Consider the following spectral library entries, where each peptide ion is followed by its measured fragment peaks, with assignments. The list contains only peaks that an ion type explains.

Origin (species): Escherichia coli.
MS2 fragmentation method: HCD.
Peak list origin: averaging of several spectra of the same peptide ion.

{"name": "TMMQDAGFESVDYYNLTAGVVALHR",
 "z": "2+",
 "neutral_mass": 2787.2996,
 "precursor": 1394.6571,
 "peakList": {"205.100": [14, "a2"], "217.082": [12, "ES internal"], "233.096": [31, "b2"], "260.107": [13, "MQ internal"], "312.179": [36, "y2"], "375.132": [25, "MQD internal"], "425.263": [30, "y3"], "496.299": [44, "y4"], "506.183": [11, "MMQD internal"], "589.213": [11, "b5-H2O"], "595.369": [42, "y5"], "607.222": [15, "b5"], "717.271": [11, "b7-H2O"], "735.283": [11, "b7"], "751.459": [52, "y7"], "822.494": [48, "y8"], "882.357": [13, "b8"], "923.545": [63, "y9"], "1036.632": [26, "y10"], "1150.670": [61, "y11"], "1278.610": [11, "y23²⁺"], "1313.745": [54, "y12"], "1385.669": [13, "prec-H2O²⁺"], "1386.156": [30, "prec-NH3²⁺"], "1386.639": [26, "prec-NH3²⁺ iso1"], "1476.799": [86, "y13"], "1591.827": [100, "y14"], "1690.904": [35, "y15"], "1777.927": [65, "y16"], "1906.978": [43, "y17"], "2054.032": [20, "y18"], "2111.063": [40, "y19"], "2182.118": [17, "y20"]}}
Assignment confidence: 0.99

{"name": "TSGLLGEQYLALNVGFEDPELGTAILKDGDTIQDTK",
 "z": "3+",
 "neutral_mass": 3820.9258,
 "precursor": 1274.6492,
 "peakList": {"299.172": [13, "ALN internal"], "315.130": [17, "GEQ internal"], "331.198": [48, "a4"], "341.182": [18, "b4-H2O"], "359.193": [50, "b4"], "363.188": [21, "y3"], "444.282": [18, "a5"], "454.266": [22, "b5-H2O"], "472.278": [25, "b5"], "491.246": [29, "y4"], "640.327": [18, "b7-H2O"], "658.335": [19, "b7"], "705.379": [40, "y6"], "768.388": [14, "b8-H2O"], "786.402": [21, "b8"], "877.428": [50, "y8"], "931.453": [18, "b9-H2O"], "949.470": [31, "b9"], "958.006": [100, "y18²⁺"], "992.454": [38, "y9"], "1015.515": [19, "y19²⁺"], "1044.534": [16, "b10-H2O"], "1062.543": [17, "b10"], "1115.569": [17, "b11-H2O"], "1120.550": [38, "y10"], "1133.576": [21, "b11"], "1134.563": [14, "b11 iso1"], "1153.579": [14, "y21²⁺"], "1182.092": [58, "y22²⁺"], "1231.625": [26, "y23²⁺"], "1233.631": [45, "y11"], "1288.645": [39, "y24²⁺"], "1345.185": [28, "y25²⁺"], "1380.707": [37, "y26²⁺"], "1417.744": [17, "y13"], "1437.239": [24, "y27²⁺"], "1575.812": [41, "y15"], "1675.818": [16, "y31²⁺"], "1915.011": [73, "y18"]}}
Assignment confidence: 0.99

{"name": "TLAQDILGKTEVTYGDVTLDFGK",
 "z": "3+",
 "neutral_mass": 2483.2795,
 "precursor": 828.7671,
 "peakList": {"187.145": [100, "a2"], "215.140": [68, "b2"], "313.188": [51, "LAQ internal"], "315.131": [25, "AQD internal"], "351.204": [33, "y3"], "466.230": [26, "y4"], "579.314": [17, "y5"], "680.365": [35, "y6"], "779.433": [24, "y7"], "894.458": [23, "y8"], "951.479": [74, "y9"], "1114.546": [39, "y10"], "1135.584": [17, "y21²⁺"], "1170.633": [18, "b11"], "1215.592": [38, "y11"], "1314.668": [17, "y12"], "1544.757": [18, "y14"]}}
Assignment confidence: 0.99

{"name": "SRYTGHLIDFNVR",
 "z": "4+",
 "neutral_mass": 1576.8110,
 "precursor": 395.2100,
 "peakList": {"110.072": [16, "immonium H"], "112.088": [3, "immonium R-NH3"], "120.081": [100, "immonium F"], "136.076": [9, "immonium Y"], "158.093": [6, "y1-NH3"], "175.120": [25, "y1"], "199.181": [7, "LI-CO internal"], "227.115": [5, "b2-NH3"], "227.177": [3, "LI internal"], "244.142": [4, "b2"], "274.189": [19, "y2"], "351.671": [47, "b6²⁺"], "371.205": [27, "y3-NH3"], "388.232": [14, "y3"], "408.213": [23, "b7²⁺"], "464.755": [5, "b8²⁺"], "518.274": [8, "y4-NH3"], "522.269": [30, "b9²⁺"], "565.275": [11, "b5"], "674.338": [3, "a6"], "702.335": [29, "b6"], "815.423": [4, "b7"]}}
Assignment confidence: 0.99

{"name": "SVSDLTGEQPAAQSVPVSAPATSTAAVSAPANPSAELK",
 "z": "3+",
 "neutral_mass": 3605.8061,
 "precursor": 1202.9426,
 "peakList": {"147.113": [5, "y1"], "187.107": [4, "b2"], "252.134": [6, "PAT-H2O internal"], "260.196": [7, "y2"], "270.144": [14, "PAT internal"], "357.177": [4, "PATS internal"], "385.171": [6, "PSAE internal"], "455.223": [5, "PAAQS internal"], "484.241": [7, "b5-H2O"], "523.287": [5, "PVSAPA internal"], "585.292": [8, "b6-H2O"], "603.300": [8, "b6"], "644.363": [35, "y6"], "758.401": [12, "y7"], "771.359": [8, "b8-H2O"], "789.362": [8, "b8"], "899.406": [11, "b9-H2O"], "917.424": [16, "b9"], "926.495": [100, "y9"], "997.532": [34, "y10"], "1067.512": [4, "b11-H2O"], "1069.056": [5, "y23²⁺"], "1084.564": [57, "y11"], "1156.537": [6, "b12"], "1183.635": [23, "y12"], "1254.672": [23, "y13"], "1325.706": [10, "y14"], "1326.691": [5, "y14 iso1"], "1353.624": [4, "b14-H2O"], "1426.732": [5, "y15"], "1452.695": [11, "b15-H2O"], "1470.710": [11, "b15"], "1471.694": [7, "b15 iso1"], "1513.764": [6, "y16"], "1782.924": [8, "y19"]}}
Assignment confidence: 0.99